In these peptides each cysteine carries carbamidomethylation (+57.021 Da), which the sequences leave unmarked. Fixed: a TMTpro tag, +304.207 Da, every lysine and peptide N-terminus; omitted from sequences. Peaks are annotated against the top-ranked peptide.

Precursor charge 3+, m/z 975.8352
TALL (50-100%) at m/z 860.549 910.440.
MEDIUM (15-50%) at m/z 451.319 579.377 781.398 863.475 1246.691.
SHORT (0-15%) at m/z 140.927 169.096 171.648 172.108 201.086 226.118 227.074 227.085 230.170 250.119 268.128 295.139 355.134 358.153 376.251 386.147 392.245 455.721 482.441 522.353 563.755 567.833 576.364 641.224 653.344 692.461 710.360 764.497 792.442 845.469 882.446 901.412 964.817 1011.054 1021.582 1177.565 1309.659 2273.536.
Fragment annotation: int. PA = 169.096 | int. AE = 201.086 | int. PGA = 226.118 | int. PGAC = 386.147 | b_1 = 392.245 | y_1 = 451.319 | y_2 = 522.353 | y_3 = 579.377 | b_4 = 653.344 | y_4 = 692.461 | b_5 = 710.360 | b_6 = 781.398 | y_6 = 860.549 | a_7 = 882.446 | b_7 = 910.440 | b_10-H2O = 1177.565
Assignment: SSSSGAEPSTLGGGGGSPGACPALGAK (fairly confident, 90%)
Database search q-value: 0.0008
Organism: Rattus norvegicus
Neutral mass: 2924.484 Da
Peptide ends: one end was not made by the enzyme
Stretches of unproven order: P8-C21, P22-A23

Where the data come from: Biological source: Rattus norvegicus. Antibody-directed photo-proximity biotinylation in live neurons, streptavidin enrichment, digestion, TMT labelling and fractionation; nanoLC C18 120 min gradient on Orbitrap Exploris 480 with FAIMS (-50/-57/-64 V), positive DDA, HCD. Recorded for this sample: material: primary neurons. Digested with trypsin. Data were collected on Orbitrap Exploris 480. Fragments with a clear isotope pattern were recalculated as singly charged ions.